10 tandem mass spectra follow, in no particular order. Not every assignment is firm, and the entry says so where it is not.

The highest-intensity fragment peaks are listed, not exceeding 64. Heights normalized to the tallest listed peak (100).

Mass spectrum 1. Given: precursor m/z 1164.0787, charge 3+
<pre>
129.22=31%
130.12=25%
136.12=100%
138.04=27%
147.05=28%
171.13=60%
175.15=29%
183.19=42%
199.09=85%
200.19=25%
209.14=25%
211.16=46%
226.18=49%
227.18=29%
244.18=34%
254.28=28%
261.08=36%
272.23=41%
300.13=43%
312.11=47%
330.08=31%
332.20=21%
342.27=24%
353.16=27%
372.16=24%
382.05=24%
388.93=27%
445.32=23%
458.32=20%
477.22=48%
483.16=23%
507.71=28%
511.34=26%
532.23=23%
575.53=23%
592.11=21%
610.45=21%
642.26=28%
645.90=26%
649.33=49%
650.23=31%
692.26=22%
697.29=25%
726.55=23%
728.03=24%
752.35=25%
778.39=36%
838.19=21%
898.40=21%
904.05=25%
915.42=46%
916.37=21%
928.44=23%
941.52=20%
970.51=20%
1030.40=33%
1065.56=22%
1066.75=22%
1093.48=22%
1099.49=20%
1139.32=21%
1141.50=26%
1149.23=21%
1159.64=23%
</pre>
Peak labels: none
Candidate peptides: unknown
Neutral mass: 3489.214 Da

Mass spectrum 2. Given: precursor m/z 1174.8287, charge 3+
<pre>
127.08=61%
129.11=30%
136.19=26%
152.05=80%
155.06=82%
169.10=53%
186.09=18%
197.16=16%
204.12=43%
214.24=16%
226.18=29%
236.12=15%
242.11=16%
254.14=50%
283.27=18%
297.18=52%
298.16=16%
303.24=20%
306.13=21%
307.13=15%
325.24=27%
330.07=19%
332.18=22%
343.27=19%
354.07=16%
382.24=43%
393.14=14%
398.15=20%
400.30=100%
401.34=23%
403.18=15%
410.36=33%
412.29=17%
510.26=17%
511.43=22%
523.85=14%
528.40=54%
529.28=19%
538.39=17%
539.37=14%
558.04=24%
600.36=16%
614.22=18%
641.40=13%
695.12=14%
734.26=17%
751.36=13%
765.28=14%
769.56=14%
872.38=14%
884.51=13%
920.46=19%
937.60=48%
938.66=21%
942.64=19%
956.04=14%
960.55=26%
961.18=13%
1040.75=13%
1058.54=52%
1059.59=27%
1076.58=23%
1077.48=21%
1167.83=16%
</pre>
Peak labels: none
Candidate peptides: no reliable match
Neutral mass: 3521.464 Da

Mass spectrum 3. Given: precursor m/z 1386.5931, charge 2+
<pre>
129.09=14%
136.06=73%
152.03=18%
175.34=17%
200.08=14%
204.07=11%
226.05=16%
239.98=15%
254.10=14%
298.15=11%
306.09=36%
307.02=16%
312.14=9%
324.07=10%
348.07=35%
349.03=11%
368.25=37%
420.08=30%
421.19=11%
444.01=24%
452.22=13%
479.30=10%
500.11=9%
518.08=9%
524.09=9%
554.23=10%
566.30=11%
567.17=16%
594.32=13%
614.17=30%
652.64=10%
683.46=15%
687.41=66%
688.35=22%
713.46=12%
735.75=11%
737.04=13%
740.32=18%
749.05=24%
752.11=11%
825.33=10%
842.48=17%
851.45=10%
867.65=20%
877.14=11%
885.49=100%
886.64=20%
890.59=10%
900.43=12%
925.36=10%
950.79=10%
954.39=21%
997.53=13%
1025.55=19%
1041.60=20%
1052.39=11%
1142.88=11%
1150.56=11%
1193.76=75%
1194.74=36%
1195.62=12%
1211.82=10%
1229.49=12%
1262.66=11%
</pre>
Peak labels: 175.34: y1, 687.41: y6, 885.49: y8, 1052.39: y9, 200.08: b2, 368.25: b4, 567.17: b6, 1041.60: b10, 954.39: y9-H3PO4, 1025.55: y10-H3PO4, 1193.76: y12-H3PO4, 688.35: y6+i, 886.64: y8+i, 1194.74: y12-H3PO4+i
Candidate peptides:
* AKPAAQSEEETATS(ph)PAAS(ph)PTPQSAER, probability 70%
* AKPAAQSEEETAT(ph)SPAAS(ph)PTPQSAER, probability 15%
* AKPAAQSEEET(ph)ATSPAAS(ph)PTPQSAER, probability 5%
* AKPAAQSEEETATS(ph)PAASPT(ph)PQSAER, probability 5%
Neutral mass: 2771.172 Da

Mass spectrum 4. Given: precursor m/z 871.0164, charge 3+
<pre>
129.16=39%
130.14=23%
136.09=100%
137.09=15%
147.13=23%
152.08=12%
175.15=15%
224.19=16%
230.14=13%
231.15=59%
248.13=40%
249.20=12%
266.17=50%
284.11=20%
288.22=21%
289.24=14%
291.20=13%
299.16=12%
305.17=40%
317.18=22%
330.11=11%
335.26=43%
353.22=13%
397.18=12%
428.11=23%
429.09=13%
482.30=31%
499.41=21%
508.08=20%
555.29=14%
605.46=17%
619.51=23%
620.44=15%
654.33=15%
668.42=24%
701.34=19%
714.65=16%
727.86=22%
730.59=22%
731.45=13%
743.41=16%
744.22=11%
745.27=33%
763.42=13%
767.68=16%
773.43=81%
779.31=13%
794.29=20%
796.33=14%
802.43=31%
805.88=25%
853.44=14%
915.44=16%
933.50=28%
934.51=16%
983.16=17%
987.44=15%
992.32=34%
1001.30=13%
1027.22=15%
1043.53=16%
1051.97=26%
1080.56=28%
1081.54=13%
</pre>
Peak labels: none
Candidate peptides: unassigned
Neutral mass: 2610.027 Da

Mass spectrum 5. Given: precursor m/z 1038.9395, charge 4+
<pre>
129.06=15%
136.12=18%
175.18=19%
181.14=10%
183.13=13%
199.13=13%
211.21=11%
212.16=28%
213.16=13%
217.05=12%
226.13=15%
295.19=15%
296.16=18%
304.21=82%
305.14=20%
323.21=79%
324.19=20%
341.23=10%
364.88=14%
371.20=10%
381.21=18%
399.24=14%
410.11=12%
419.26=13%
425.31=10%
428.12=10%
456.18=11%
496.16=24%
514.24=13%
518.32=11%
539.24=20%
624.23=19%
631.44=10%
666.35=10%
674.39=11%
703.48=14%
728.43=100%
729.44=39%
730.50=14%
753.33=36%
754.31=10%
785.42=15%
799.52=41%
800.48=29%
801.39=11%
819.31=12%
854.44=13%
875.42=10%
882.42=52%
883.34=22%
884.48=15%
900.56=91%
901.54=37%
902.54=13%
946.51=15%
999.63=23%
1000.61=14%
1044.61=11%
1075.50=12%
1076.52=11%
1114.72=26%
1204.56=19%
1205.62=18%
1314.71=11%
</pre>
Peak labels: none
Candidate peptides: no reliable match
Neutral mass: 4151.729 Da

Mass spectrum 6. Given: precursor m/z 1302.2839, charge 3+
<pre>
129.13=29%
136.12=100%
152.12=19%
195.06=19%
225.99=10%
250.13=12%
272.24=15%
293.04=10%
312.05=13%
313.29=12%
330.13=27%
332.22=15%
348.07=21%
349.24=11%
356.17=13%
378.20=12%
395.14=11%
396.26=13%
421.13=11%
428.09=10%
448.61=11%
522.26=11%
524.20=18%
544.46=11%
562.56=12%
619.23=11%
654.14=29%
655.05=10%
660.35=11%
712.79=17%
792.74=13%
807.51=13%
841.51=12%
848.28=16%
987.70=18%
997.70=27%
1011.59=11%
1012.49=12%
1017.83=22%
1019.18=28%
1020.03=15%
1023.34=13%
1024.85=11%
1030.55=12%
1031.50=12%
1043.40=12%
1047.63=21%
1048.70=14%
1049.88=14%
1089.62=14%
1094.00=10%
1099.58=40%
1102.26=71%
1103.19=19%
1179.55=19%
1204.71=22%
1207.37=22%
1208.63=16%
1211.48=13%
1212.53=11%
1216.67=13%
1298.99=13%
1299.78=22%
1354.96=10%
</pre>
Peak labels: none
Candidate peptides: unidentified
Neutral mass: 3903.830 Da

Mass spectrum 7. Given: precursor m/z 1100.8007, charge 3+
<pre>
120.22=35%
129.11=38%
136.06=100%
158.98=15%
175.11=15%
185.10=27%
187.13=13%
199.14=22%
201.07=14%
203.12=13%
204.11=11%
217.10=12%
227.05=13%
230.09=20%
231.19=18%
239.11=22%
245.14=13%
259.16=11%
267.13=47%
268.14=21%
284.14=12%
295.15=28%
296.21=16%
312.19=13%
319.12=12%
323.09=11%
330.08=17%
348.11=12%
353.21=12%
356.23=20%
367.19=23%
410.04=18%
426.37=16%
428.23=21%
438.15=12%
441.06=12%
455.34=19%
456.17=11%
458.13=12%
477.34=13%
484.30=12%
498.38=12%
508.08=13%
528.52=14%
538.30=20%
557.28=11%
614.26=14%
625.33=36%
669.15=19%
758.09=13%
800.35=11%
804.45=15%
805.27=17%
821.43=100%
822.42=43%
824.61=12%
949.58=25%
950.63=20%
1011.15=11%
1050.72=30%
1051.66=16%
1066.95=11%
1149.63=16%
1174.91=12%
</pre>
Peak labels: none
Candidate peptides: no confident match
Neutral mass: 3299.380 Da

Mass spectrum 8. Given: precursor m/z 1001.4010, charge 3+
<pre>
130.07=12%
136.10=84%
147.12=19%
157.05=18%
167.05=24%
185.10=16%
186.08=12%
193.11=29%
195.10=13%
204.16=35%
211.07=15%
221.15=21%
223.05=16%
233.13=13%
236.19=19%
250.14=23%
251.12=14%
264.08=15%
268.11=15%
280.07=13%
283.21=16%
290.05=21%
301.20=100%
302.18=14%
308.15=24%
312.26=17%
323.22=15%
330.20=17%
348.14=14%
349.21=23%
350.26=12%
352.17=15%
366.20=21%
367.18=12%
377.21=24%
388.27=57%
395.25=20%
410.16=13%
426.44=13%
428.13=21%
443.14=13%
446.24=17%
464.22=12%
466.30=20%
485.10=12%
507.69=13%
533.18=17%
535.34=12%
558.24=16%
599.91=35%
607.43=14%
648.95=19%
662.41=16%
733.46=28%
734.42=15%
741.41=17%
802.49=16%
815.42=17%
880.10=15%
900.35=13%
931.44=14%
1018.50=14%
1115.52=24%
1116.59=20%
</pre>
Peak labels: 147.12: y1, 204.16: y2, 301.20: y3, 388.27: y4, 535.34: y5, 733.46: y7, 900.35: y8, 607.43: y11²⁺, 741.41: y13²⁺, 221.15: b2, 308.15: b3, 130.07: y1-NH3, 283.21: y3-H2O, 802.49: y8-H3PO4, 931.44: y9-H3PO4, 1018.50: y10-H3PO4, 1115.52: y11-H3PO4, 193.11: a2, 280.07: a3, 136.10: immonium Y, 734.42: y7+i
Candidate peptides:
* GYSYFTGSS(ph)PPLSPST(ph)PSES(ph)PTFSPGK, probability 25%
* GYSYFTGSSPPLS(ph)PST(ph)PSES(ph)PTFSPGK, probability 20%
* GYSYFT(ph)GSSPPLSPST(ph)PSES(ph)PTFSPGK, probability 10%
* GYSYFTGS(ph)SPPLS(ph)PSTPSES(ph)PTFSPGK, probability 10%
Neutral mass: 3001.181 Da

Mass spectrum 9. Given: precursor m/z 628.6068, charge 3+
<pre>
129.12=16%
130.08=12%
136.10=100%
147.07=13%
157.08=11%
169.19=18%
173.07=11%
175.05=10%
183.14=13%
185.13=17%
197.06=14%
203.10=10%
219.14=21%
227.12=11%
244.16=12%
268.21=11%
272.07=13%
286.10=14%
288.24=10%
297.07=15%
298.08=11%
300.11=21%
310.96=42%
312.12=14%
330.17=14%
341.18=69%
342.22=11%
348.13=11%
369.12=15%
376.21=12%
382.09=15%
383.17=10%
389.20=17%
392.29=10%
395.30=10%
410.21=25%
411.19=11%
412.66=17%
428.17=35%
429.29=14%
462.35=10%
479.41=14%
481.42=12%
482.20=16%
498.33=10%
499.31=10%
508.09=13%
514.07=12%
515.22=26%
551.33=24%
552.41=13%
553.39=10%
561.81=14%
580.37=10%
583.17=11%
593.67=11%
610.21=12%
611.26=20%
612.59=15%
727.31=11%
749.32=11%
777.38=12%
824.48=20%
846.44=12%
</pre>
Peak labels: 147.07: y1, 244.16: y2, 341.18: y3, 428.17: y4, 515.22: y5, 727.31: y7, 824.48: y8, 412.66: y8²⁺, 749.32: y13²⁺, 185.13: b2, 272.07: b3, 227.12: y2-NH3, 410.21: y4-H2O, 369.12: b4-H2O, 157.08: a2, 429.29: y4+i
Candidate peptides:
* SPSDLS(ph)PES(ph)PVLSSPPK, probability 50%
* SPS(ph)DLS(ph)PESPVLSSPPK, probability 15%
* SPS(ph)DLSPES(ph)PVLSSPPK, probability 15%
* S(ph)PSDLSPES(ph)PVLSSPPK, probability 10%
Neutral mass: 1882.799 Da

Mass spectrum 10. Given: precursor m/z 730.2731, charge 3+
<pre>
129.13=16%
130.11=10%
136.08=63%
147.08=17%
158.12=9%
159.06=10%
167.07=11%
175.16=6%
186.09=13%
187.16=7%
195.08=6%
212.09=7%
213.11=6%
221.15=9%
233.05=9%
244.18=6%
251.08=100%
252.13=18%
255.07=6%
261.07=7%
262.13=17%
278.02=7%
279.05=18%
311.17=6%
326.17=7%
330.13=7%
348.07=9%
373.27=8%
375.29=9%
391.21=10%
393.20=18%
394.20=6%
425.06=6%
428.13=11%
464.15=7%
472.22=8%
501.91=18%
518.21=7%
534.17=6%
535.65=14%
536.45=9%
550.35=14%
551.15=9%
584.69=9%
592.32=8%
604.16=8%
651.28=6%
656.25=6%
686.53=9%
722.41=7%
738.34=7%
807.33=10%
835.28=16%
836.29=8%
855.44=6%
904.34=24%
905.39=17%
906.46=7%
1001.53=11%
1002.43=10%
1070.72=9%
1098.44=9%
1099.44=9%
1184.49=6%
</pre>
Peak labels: 147.08: y1, 262.13: y2, 391.21: y3, 651.28: y5, 326.17: y5²⁺, 738.34: y6, 550.35: y9²⁺, 279.05: b2, 393.20: b3, 464.15: b4, 835.28: b15²⁺, 129.13: y1-H2O, 244.18: y2-H2O, 373.27: y3-H2O, 807.33: y7-H3PO4, 904.34: y8-H3PO4, 1001.53: y9-H3PO4, 584.69: y10-H3PO4²⁺, 375.29: b3-H2O, 534.17: b5-NH3, 604.16: b6-H2O, 251.08: a2, 136.08: immonium Y, 394.20: b3+i
Candidate peptides:
* DYNASASTIS(ph)PPS(ph)SMEEDK, probability 75%
* DYNASASTIS(ph)PPSS(ph)MEEDK, probability 10%
* DYNASAST(ph)ISPPS(ph)SMEEDK, probability 5%
Neutral mass: 2187.797 Da

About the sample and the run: organism=Mus musculus. Source instrument: Orbitrap Fusion Lumos. Fragment masses are of low resolution, good to about 0.5 m/z.